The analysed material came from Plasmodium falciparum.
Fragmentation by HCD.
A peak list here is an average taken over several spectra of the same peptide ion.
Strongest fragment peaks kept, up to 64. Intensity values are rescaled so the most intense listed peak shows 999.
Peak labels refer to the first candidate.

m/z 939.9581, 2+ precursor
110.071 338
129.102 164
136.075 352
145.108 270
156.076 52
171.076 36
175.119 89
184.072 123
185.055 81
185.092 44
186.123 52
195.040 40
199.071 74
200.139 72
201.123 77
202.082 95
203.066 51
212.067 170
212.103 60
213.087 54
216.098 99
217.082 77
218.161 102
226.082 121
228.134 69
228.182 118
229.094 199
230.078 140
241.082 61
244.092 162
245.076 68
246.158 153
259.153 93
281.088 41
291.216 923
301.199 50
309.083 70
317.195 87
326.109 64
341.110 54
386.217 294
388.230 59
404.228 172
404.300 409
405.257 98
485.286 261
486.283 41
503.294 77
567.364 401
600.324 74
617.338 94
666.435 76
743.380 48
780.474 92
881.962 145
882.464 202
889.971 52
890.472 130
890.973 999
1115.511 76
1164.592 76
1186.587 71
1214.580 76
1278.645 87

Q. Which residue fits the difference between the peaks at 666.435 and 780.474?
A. The two peaks differ by 114.039; this matches asparagine (N), residue mass 114.043.

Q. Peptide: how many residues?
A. The peptide has 14 residues.

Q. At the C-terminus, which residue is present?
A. The residue is lysine (K).

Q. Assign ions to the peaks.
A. y1 291.216, y2 404.300, y3 567.364, y4 666.435, y5 780.474, b1 246.158, b2 317.195, b3 404.228, b4 503.294, b5 617.338, y10-H3PO4 1278.645, b3-H2O 386.217, b4-H2O 485.286, b7-H3PO4 743.380, b10-H3PO4 1115.511, b11-H3PO4 1214.580, a1 218.161, precursor-H3PO4 2+ 890.973, int EN-CO 216.098, int EN-H2O 226.082, int EN 244.092, immonium Y 136.075, tag ion 145.108, b4-H2O 13C 486.283

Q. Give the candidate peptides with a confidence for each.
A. [iTRAQ4plex]-TASVNGS[Phospho]EENVYLK[iTRAQ4plex] (0.99)

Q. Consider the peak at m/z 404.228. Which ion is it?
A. What appears at m/z 404.228 is b3, namely the first 3 residues (TAS), charge 1+.